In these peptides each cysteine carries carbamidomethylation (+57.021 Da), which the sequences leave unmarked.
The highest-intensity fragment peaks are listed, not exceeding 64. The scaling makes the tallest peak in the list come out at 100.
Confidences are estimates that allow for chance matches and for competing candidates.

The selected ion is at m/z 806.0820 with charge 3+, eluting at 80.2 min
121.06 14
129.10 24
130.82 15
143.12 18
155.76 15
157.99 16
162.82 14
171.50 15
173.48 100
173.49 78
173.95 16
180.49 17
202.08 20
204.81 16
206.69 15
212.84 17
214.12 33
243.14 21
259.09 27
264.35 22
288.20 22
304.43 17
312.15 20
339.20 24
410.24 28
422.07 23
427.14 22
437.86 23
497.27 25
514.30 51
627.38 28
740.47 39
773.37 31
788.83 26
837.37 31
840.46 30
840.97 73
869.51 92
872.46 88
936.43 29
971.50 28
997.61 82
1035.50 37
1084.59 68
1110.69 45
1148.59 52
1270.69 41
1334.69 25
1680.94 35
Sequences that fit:
1. VNSDSGIPGLAASVLVVSHGAYM[Oxidation]R (confidence 90%)
Modifications: oxidation on M23 | Elemental formula: C104H170N30O34S | Calculated mass: 2415.2216 Da | Mass error: +1.0 ppm | Cleavages seen: 7 of 23 | Protein: Fructose-2,6-bisphosphatase TIGAR (TIGAR, Q9NQ88) | Residues the ladder does not order: V1-N2, S3-I7, P8-A12, S13-V14, S18-R24
Marked peaks: 214.12 (b(2)), 773.37 (y(7)-CH4SO), 837.37 (y(7)), 840.46 (y(17)-CH4SO++), 872.46 (y(17)++), 936.43 (y(8)), 971.50 (y(9)-CH4SO), 1035.50 (y(9)), 1084.59 (y(10)-CH4SO), 1148.59 (y(10)), 1270.69 (y(12)-CH4SO), 1334.69 (y(12))

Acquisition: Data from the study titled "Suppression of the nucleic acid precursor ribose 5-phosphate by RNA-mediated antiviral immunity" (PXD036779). organism=Homo sapiens. Sample details: strain: HEK293 (PKR suppressed); material: cells; time: 48 h after transfection; extract: GFP-Trap pull-down, tryptic digest. The proteins underwent trypsin digestion. Measurements were performed with Orbitrap Fusion as the instrument.